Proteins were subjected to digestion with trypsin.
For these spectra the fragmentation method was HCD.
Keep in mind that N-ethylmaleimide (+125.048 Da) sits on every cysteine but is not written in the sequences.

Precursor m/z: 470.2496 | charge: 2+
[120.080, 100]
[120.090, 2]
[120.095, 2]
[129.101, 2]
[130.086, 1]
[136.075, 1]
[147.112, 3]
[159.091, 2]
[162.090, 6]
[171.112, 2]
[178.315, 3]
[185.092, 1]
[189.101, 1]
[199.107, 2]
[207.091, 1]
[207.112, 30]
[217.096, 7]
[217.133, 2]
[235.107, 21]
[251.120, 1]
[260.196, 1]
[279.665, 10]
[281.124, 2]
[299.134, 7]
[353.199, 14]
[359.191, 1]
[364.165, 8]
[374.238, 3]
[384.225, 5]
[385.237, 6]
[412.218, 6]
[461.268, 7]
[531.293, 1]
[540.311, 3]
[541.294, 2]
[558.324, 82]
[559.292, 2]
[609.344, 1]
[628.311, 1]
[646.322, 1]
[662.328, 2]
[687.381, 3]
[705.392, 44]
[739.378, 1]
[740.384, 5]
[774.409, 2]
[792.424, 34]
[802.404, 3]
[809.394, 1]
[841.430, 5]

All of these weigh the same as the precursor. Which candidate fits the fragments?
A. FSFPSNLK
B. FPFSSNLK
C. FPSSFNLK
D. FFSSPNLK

Option A, FSFPSNLK.

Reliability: confident
Assignments: 120.080 = imm F, 129.101 = y1-H2O+, 130.086 = y1-NH3+, 147.112 = y1+, 185.092 = PS internal, 207.112 = a2+, 217.096 = b2-H2O+, 235.107 = b2+, 260.196 = y2+, 279.665 = y5++, 281.124 = PSN-H2O internal, 299.134 = PSN internal, 353.199 = y6++, 364.165 = b3-H2O+, 374.238 = y3+, 412.218 = PSNL internal, 461.268 = y4+, 540.311 = y5-H2O+, 541.294 = y5-NH3+, 558.324 = y5+, 687.381 = y6-H2O+, 705.392 = y6+, 774.409 = y7-H2O+, 792.424 = y7+